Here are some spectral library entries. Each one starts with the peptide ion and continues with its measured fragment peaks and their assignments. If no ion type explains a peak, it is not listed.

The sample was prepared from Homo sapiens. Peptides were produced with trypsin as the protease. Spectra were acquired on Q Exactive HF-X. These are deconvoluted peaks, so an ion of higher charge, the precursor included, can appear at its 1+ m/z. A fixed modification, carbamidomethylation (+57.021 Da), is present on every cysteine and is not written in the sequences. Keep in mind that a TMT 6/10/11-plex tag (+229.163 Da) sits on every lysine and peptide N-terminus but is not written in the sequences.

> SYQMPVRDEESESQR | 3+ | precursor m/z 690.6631
Masse 101.071 Int. 20 <immonium Q>, Masse 102.055 Int. 23 <immonium E>, Masse 104.053 Int. 12 <immonium M>, Masse 112.087 Int. 12 <immonium R-NH3>, Masse 136.076 Int. 20 <immonium Y>, Masse 158.093 Int. 16 <y1-NH3>, Masse 175.120 Int. 75 <y1>, Masse 230.171 Int. 100 <whole tag>
Masse 317.203 Int. 10 <b1>, Masse 390.211 Int. 21 <y3>, Masse 480.267 Int. 13 <b2>, Masse 580.332 Int. 8 <a3>, Masse 606.287 Int. 13 <y5>, Masse 608.327 Int. 49 <b3>, Masse 735.331 Int. 8 <y6>, Masse 739.367 Int. 28 <b4>
Masse 864.373 Int. 14 <y7>, Masse 979.402 Int. 12 <y8>, Masse 1206.618 Int. 15 <b8>, Masse 1314.599 Int. 16 <y11-NH3>, Masse 1464.704 Int. 12 <b10>, Masse 1523.739 Int. 7 <a11>, Masse 1551.738 Int. 12 <b11>
ID confidence: 99%

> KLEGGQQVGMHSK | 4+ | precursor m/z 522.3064
Masse 101.071 Int. 12 <immonium Q>, Masse 104.053 Int. 8 <immonium M>, Masse 110.072 Int. 100 <immonium H>, Masse 223.156 Int. 3 <y2-H2O++>, Masse 225.099 Int. 3 <internal HS>, Masse 230.171 Int. 55 <whole tag>, Masse 243.110 Int. 3 <internal GGQ>, Masse 376.277 Int. 29 <y1>
Masse 463.309 Int. 68 <y2>, Masse 559.435 Int. 4 <a1>, Masse 582.358 Int. 15 <y3-H2O>, Masse 587.429 Int. 6 <b1>, Masse 600.368 Int. 20 <y3>, Masse 672.519 Int. 4 <a2>, Masse 700.514 Int. 4 <b2>, Masse 731.411 Int. 5 <y4>
Masse 788.431 Int. 17 <y5>, Masse 801.561 Int. 3 <a3>, Masse 829.557 Int. 15 <b3>, Masse 886.578 Int. 10 <b4>, Masse 887.496 Int. 3 <y6>, Masse 943.600 Int. 28 <b5>, Masse 1043.664 Int. 34 <a6>, Masse 1071.659 Int. 62 <b6>
Masse 1171.723 Int. 31 <a7>, Masse 1182.696 Int. 4 <b7-NH3>, Masse 1199.721 Int. 81 <b7>, Masse 1270.792 Int. 4 <a8>, Masse 1298.789 Int. 14 <b8>, Masse 1338.782 Int. 4 <b9-NH3>
ID confidence: 99%

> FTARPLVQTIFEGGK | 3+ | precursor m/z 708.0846
Masse 101.071 Int. 8 <immonium Q>, Masse 102.055 Int. 6 <immonium E>, Masse 112.087 Int. 5 <immonium R-NH3>, Masse 120.081 Int. 20 <immonium F>, Masse 230.171 Int. 100 <whole tag>, Masse 376.277 Int. 15 <y1>, Masse 377.240 Int. 7 <b1>, Masse 490.320 Int. 20 <y3>
Masse 619.363 Int. 11 <y4>, Masse 688.400 Int. 10 <b4-NH3>, Masse 705.427 Int. 5 <b4>, Masse 766.432 Int. 16 <y5>, Masse 785.453 Int. 8 <b5-NH3>, Masse 898.538 Int. 8 <b6-NH3>, Masse 1142.691 Int. 7 <b8>, Masse 1215.741 Int. 13 <a9>
Masse 1243.739 Int. 13 <b9>, Masse 1328.830 Int. 5 <a10>, Masse 1356.824 Int. 6 <b10>, Masse 1632.935 Int. 4 <b12>
ID confidence: 99%

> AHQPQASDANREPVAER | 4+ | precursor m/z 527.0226
Masse 101.071 Int. 35 <immonium Q>, Masse 102.055 Int. 5 <immonium E>, Masse 110.072 Int. 19 <immonium H>, Masse 112.087 Int. 8 <immonium R-NH3>, Masse 158.093 Int. 11 <y1-NH3>, Masse 175.119 Int. 60 <y1>, Masse 198.124 Int. 10 <internal QP-CO>, Masse 219.637 Int. 12 <b2++>
Masse 226.119 Int. 19 <internal QP>, Masse 230.171 Int. 23 <whole tag>, Masse 273.213 Int. 13 <a1>, Masse 287.136 Int. 4 <y2-NH3>, Masse 297.156 Int. 9 <internal PQA>, Masse 301.208 Int. 58 <b1>, Masse 375.200 Int. 5 <y3>, Masse 410.272 Int. 29 <a2>
Masse 438.267 Int. 100 <b2>, Masse 485.763 Int. 4 <y8++>, Masse 538.332 Int. 16 <a3>, Masse 566.327 Int. 58 <b3>, Masse 571.321 Int. 36 <y5>, Masse 682.358 Int. 4 <y6-H2O>, Masse 700.365 Int. 10 <y6>, Masse 774.411 Int. 8 <b5-NH3>
Masse 839.442 Int. 6 <y7-NH3>, Masse 1047.511 Int. 5 <b8-NH3>, Masse 1243.606 Int. 20 <y11>, Masse 1314.643 Int. 57 <y12>, Masse 1425.679 Int. 34 <y13-NH3>
ID confidence: 99%